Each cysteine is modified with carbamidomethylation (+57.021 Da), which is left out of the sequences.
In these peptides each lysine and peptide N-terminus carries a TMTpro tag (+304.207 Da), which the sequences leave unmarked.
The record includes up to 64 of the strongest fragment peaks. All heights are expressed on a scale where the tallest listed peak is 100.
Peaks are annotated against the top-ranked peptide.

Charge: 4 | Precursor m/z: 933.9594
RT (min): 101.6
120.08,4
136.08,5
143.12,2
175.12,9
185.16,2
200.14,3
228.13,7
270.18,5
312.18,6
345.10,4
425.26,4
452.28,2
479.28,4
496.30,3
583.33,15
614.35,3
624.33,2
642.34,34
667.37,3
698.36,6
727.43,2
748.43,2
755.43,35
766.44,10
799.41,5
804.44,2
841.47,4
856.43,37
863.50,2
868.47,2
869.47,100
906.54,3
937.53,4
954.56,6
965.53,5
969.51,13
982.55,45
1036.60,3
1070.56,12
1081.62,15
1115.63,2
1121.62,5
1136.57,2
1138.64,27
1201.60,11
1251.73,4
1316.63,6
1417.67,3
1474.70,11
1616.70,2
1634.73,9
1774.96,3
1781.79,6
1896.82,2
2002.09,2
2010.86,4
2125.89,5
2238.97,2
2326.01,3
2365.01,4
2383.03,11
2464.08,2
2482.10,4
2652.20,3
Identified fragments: F immonium = 120.08; Y immonium = 136.08; y1 = 175.12; internal-LN-CO = 200.14; internal-LN = 228.13; internal-IVG = 270.18; y2 = 312.18; internal-DND = 345.10; y3 = 425.26; b2 = 479.28; y4 = 496.30; y5 = 583.33; a3 = 614.35; b3-H2O = 624.33; b3 = 642.34; y6 = 698.36; a4 = 727.43; b4 = 755.43; y7 = 799.41; a5 = 841.47; y8 = 856.43; b5 = 869.47; a6 = 954.56; b6-NH3 = 965.53; y9 = 969.51; b6 = 982.55; y10 = 1070.56; b7 = 1081.62; b8-NH3 = 1121.62; b8 = 1138.64; y11 = 1201.60; b9 = 1251.73; y12 = 1316.63; y13 = 1417.67; y14 = 1474.70; y15-H2O = 1616.70; y15 = 1634.73; y16 = 1781.79; y17 = 1896.82; y18 = 2010.86; y19 = 2125.89; y20 = 2238.97; y21 = 2326.01; y22-H2O = 2365.01; y22 = 2383.03; y23-H2O = 2464.08; y23 = 2482.10; y25 = 2652.20
Peptide call: SSYLNIVGLVGSIDNDFCGTDMTIGTDSALHR
Confidence: 0.99
Chemical formula: C153[13C]7H255N41[15N]2O55S2; Theoretical neutral mass: 3731.8096 Da; Backbone bonds with an ion: 30 of 31; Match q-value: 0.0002; Protein: ATP-dependent 6-phosphofructokinase (Pfkm, A0A0G2KBC7); Residues: 224-255; Taxon: Rattus norvegicus; Order not fixed by the main ion series: S1-S2

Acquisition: Sample: Rattus norvegicus. Conditions of this sample: material: hippocampus; time: aged (70 weeks old at start); tmt mix: ethanol gavage and water gavage rats; fraction: 6. The proteins had been digested by trypsin. The instrument in this experiment was Q Exactive HF.